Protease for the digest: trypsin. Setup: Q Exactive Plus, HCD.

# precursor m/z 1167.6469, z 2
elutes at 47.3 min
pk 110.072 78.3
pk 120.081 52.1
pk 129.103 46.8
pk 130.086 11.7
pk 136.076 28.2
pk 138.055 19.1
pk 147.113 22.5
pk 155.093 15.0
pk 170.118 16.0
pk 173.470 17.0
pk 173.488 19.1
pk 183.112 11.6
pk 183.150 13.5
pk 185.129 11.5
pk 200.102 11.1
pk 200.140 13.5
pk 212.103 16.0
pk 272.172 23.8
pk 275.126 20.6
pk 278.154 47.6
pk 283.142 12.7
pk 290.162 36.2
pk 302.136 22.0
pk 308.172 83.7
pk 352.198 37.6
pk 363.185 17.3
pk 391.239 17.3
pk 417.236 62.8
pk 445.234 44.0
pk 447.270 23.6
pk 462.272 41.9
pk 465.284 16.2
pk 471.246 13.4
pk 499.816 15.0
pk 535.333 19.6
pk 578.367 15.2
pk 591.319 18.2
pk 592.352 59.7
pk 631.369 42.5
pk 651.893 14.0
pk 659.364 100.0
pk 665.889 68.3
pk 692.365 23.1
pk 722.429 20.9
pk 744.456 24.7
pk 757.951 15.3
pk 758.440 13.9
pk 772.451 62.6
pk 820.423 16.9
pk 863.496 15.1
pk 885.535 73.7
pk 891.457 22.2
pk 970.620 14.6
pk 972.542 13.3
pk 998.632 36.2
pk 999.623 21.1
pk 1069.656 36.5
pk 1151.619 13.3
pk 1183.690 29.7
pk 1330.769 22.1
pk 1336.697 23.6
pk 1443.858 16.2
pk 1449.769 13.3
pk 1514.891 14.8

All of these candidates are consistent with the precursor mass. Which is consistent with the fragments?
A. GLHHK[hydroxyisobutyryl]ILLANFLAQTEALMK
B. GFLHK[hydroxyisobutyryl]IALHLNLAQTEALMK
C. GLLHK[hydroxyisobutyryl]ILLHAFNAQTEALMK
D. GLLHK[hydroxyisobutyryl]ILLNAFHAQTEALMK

Option A, GLHHK[hydroxyisobutyryl]ILLANFLAQTEALMK. The b and y ion matches total 26 for A, 15 for B, 13 for C and 13 for D.

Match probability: 90%
Fragment matches: 110.072 (imm. H); 120.081 (imm. F); 129.103 (y1-H2O); 130.086 (y1-NH3); 147.113 (y1); 185.129 (internal LA); 200.102 (internal AQ); 275.126 (internal HH); 278.154 (y2); 290.162 (b3-H2O); 302.136 (internal TEA); 308.172 (b3); 352.198 (internal HK[hydroxyisobutyryl]); 391.239 (y3); 417.236 (a4); 445.234 (b4); 462.272 (y4); 465.284 (internal HK[hydroxyisobutyryl]I); 578.367 (internal HK[hydroxyisobutyryl]IL); 591.319 (y5); 592.352 (b10 2+); 631.369 (a5); 659.364 (b5); 665.889 (b11 2+); 692.365 (y6); 722.429 (b12 2+); 744.456 (a6); 757.951 (b13 2+); 772.451 (b6); 820.423 (y7); 863.496 (b15-H2O 2+); 885.535 (b7); 891.457 (y8); 972.542 (b17 2+); 1069.656 (b9); 1151.619 (y10); 1183.690 (b10); 1330.769 (b11); 1336.697 (y12); 1443.858 (b12); 1449.769 (y13); 1514.891 (b13)